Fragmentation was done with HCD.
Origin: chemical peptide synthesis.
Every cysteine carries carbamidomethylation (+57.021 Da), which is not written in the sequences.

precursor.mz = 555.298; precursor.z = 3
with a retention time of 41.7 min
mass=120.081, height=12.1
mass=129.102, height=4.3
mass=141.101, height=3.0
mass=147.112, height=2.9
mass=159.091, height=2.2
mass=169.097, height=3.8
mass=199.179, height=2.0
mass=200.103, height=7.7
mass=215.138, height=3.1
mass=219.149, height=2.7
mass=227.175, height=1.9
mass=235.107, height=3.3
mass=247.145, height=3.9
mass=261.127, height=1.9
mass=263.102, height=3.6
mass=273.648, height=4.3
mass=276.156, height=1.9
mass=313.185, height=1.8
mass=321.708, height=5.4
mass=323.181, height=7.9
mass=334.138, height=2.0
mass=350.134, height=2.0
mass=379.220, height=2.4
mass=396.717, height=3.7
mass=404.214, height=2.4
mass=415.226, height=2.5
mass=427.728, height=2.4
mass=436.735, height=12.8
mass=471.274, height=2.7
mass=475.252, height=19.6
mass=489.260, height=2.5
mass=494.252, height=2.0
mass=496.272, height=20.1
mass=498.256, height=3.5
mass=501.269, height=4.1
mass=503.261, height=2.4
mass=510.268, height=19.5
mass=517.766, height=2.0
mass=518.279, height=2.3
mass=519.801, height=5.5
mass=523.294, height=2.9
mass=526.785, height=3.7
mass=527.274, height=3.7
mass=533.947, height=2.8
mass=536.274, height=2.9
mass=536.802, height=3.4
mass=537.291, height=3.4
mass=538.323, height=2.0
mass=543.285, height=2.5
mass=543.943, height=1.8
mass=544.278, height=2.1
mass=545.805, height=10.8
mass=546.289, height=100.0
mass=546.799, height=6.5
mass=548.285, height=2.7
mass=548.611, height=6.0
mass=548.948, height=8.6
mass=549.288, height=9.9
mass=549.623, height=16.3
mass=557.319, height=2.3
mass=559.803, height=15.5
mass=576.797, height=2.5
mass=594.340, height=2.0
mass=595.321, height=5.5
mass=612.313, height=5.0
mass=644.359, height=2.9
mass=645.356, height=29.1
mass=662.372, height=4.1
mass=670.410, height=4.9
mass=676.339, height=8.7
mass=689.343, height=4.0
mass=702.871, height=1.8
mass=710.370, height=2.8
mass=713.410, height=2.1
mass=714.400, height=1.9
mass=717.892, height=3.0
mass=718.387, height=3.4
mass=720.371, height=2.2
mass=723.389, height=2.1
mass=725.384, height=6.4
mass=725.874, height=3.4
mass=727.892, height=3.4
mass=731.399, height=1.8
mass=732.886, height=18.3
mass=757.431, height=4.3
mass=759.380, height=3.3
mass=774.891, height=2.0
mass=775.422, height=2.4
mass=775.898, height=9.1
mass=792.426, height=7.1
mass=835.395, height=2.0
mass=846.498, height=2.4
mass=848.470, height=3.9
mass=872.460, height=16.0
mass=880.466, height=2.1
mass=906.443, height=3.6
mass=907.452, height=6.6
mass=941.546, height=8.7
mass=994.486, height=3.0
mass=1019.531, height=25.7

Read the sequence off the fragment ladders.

Precursor m/z = 555.298, charge = 3+, neutral mass = 1662.872 Da.

y series, reading in from the C-terminus, initial value water plus a proton (19.018):
y1 147.112: +128.094 = K
y2 276.156: +129.044 = E
y3 404.214: +128.058 = Q
y4 475.252: +71.038 = A
y5 546.289: +71.037 = A
y6 645.356: +99.067 = V
y7 792.426: +147.070 = F
y8 907.452: +115.026 = D
y9 994.486: +87.034 = S
Last y -> MH+ (whole peptide): 669.39 = unidentified residues

Here is the b series, read from the N-terminus and starting from a proton (1.007):
b2 215.138: +214.131 = possibly L/I + T (order not shown)
b4 557.319: +342.181 = possibly R + W (order not shown)
b5 670.410: +113.091 = L/I
b6 757.431: +87.021 = S
b7 872.460: +115.029 = D
b8 1019.531: +147.071 = F

Together the steps give <214.131><342.181>LSDFVAAQEK, with each open stretch written as its mass. Mass does not tell L from I, so L stands for either.

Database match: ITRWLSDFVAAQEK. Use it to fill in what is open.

IT weighs 214.132, for the gap of 214.131.
RW weighs 342.180, for the gap of 342.181.
Calculated mass 1662.873 Da; observed 1662.872 Da.

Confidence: firm
Assigned peaks:
- 147.112: y1 +K
- 276.156: y2 +E
- 404.214: y3 +Q
- 475.252: y4 +A
- 546.289: y5 +A
- 273.648: y5^2
- 645.356: y6 +V
- 323.181: y6^2
- 792.426: y7 +F
- 396.717: y7^2
- 907.452: y8 +D
- 994.486: y9 +S
- 725.384: y12^2 +RWL
- 775.898: y13^2 +T
- 215.138: b2 +IT
- 557.319: b4 +RW
- 670.410: b5 +L
- 757.431: b6 +S
- 379.220: b6^2
- 872.460: b7 +D
- 436.735: b7^2
- 1019.531: b8 +F
- 510.268: b8^2
- 559.803: b9^2 +V
- 595.321: b10^2 +A
- 129.102: y1-18
- 427.728: b7-18^2
- 501.269: b8-18^2
- 549.288: prec-18^3
- 549.623: prec-17^3
- 200.103: int. AQ
- 219.149: int. FV-28
- 235.107: int. DF-28
- 247.145: int. FV
- 263.102: int. DF
- 350.134: int. SDF
- 120.081: immonium F
- 159.091: immonium W